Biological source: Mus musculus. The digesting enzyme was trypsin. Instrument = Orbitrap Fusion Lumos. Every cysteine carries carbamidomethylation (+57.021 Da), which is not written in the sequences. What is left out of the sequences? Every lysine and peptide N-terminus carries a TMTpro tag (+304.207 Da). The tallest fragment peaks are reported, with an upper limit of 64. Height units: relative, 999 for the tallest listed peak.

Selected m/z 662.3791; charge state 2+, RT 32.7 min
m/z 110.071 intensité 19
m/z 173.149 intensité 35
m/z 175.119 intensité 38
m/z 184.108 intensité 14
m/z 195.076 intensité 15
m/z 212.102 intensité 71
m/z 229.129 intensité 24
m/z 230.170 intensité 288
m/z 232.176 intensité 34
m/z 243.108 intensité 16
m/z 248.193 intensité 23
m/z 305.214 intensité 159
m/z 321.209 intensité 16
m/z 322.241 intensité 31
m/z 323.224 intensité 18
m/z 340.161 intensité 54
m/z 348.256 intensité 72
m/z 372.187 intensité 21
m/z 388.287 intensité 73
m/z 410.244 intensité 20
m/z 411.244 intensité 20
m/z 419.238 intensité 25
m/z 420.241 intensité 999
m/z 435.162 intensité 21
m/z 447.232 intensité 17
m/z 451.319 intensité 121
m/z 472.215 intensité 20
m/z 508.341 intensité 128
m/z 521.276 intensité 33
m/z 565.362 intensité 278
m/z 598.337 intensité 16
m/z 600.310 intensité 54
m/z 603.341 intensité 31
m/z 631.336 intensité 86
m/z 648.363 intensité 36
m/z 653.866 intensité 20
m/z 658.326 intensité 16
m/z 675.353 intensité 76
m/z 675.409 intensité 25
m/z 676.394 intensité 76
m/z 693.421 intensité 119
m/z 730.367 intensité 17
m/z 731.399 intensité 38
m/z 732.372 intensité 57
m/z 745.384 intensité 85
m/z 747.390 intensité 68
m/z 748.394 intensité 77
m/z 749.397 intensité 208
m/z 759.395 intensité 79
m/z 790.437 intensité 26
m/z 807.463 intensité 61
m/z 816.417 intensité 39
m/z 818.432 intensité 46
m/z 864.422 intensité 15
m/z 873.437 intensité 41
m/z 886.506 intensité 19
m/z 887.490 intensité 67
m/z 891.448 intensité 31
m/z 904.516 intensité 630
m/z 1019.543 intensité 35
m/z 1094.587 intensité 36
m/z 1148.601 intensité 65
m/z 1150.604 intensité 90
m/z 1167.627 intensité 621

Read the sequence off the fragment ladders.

The precursor, m/z 662.3791 with charge state 2+, has neutral mass 1322.744 Da.

Stepping through the y ions from the C-terminus, beginning from water plus a proton (19.018):
y1 451.319: +432.301 = K(+304.21)
y2 508.341: +57.022 = G
y3 565.362: +57.021 = G
y4 693.421: +128.059 = Q
y5 807.463: +114.042 = N
y6 904.516: +97.053 = P
Last y -> MH+ (whole peptide): 419.23 = D with the terminal +304.21

b-ion series, N-terminus onward, starting at 1.007 (a proton):
b1 420.241: +419.234 = D with the terminal +304.21
b3 631.336: +211.095 = a gap that may be N + P (this step gives no order)
b4 759.395: +128.059 = Q
b5 816.417: +57.022 = G
b6 873.437: +57.020 = G
Subtract the last b ion from the whole peptide (MH+, less water): 432.30 = K(+304.21)

The peptide matched here is DPNQGGK; its mass is calculated as 1322.744 Da.

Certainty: 99%
Interpreted peaks:
184.108	internal-PN-CO
212.102	internal-PN
243.108	internal-NQ
305.214	cleaved tag
340.161	internal-PNQ
420.241	b1
451.319	y1
508.341	y2
565.362	y3
603.341	a3
631.336	b3
653.866	precursor-NH3 2+
675.409	y4-H2O
676.394	y4-NH3
693.421	y4
731.399	a4
759.395	b4
790.437	y5-NH3
807.463	y5
816.417	b5
873.437	b6
887.490	y6-NH3
904.516	y6